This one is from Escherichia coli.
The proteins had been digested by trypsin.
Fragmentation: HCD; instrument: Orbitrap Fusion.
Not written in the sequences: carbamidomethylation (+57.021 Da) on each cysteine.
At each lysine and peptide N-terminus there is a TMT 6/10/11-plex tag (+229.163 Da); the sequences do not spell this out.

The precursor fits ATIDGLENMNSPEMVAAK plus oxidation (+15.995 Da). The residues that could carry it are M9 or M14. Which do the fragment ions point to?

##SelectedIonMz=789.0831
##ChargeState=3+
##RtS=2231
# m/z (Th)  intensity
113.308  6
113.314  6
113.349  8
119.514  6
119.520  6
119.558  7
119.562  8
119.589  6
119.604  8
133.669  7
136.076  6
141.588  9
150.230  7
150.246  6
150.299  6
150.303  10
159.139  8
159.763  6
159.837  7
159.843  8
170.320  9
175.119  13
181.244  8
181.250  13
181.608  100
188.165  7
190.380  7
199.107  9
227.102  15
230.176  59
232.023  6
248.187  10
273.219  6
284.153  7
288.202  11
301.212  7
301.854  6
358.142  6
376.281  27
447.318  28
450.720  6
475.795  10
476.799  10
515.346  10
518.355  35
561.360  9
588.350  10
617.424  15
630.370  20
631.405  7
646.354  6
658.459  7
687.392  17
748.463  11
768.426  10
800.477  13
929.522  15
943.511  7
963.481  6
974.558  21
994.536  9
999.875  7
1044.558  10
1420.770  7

The site that agrees with y_5 at 748.463 and y_7 at 974.558 is M9 and not M14. M9 is the modified position, so the peptide reads ATIDGLENM(ox)NSPEMVAAK.

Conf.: 99%
Peak identities: {"376.28": "y_1", "447.32": "y_2", "518.36": "y_3", "617.42": "y_4", "748.46": "y_5", "974.56": "y_7", "301.21": "b_1", "515.35": "b_3", "630.37": "b_4", "687.39": "b_5", "800.48": "b_6", "929.52": "b_7", "1044.56": "y_8-NH3", "273.22": "a_1"}